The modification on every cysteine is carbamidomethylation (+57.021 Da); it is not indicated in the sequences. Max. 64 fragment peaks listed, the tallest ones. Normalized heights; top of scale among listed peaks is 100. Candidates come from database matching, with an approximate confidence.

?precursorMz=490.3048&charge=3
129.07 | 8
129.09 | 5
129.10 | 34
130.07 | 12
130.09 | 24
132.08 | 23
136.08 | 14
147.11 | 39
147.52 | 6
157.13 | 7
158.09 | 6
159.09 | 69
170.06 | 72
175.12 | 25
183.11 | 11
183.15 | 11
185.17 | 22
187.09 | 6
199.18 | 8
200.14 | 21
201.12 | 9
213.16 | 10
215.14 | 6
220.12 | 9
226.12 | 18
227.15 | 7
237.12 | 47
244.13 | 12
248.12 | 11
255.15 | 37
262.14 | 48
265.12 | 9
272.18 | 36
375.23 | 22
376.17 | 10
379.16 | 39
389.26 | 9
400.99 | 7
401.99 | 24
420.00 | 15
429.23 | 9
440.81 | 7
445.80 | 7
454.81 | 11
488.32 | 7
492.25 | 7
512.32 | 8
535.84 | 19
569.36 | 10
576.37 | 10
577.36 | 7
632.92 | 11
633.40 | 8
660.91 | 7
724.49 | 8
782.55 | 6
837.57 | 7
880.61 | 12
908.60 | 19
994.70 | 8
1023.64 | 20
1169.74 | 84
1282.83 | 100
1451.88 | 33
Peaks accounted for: y1 147.11, y2 262.14, y3 375.23, y9^2 535.84, y10 1169.74, y11 1282.83, b4 512.32, b8 1023.64, y1-18 129.10, y1-17 130.09, y2-18 244.13, y4-17 429.23, y10-18^2 576.37, y11-18^2 632.92, y11-17^2 633.40, a2 272.18, internal-LV-28 185.17, internal-KA 200.14, internal-LV 213.16, Imm-W 159.09
Proposed sequence: WLVLRINKALDK
P(correct): 99%
Could also be: n/a
Calculated monoisotopic mass: 1467.8926 Da | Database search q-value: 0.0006

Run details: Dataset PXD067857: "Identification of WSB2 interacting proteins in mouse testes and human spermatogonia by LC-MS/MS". The study's record names Homo sapiens and Mus musculus. Experimental condition: material: testis lysate; treatment: anti-WSB2 pull-down. Proteolytic enzyme: trypsin. The instrument in this experiment was Orbitrap Fusion Lumos. Charge deconvolution was applied to those fragments whose charge was readable.